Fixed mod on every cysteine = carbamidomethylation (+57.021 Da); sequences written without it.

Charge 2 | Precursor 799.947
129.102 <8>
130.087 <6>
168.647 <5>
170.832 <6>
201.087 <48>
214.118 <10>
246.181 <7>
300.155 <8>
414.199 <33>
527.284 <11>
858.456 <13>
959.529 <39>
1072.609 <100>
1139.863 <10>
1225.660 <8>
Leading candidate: AEVNILSENRVQVK [very high]
Matched intensity: 89%
Bonds covered: 7 of 13
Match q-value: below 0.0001
Protein match: Putative PilT domain protein/Type II secretion system protein E (NVIE_007780, A0A060HP73)
Organism: Nitrososphaera viennensis
Measured neutral mass: 1597.879 Da
Stretches of unproven order: A1-E2, S7-V11, V13-K14
What each peak is:
129.102 <8> y1-18
130.087 <6> y1-17
168.647 <5> n/a
170.832 <6> n/a
201.087 <48> b2
214.118 <10> int VN
246.181 <7> y2
300.155 <8> b3
414.199 <33> b4
527.284 <11> b5
858.456 <13> n/a
959.529 <39> y8
1072.609 <100> y9
1139.863 <10> n/a
1225.660 <8> b11

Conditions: Sample from Nitrososphaera viennensis EN76. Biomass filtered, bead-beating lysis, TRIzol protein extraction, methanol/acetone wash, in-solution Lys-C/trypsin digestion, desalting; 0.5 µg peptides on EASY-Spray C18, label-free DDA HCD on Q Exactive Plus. The sample: strain: EN76; material: cells; treatment: copper limitation (TETA chelator); time: 13 days; extract: TRIzol protein extract. Proteins were cut into peptides with trypsin. The data come from Q Exactive Plus. Where isotope peaks gave a fragment's charge, it was converted to its singly charged m/z.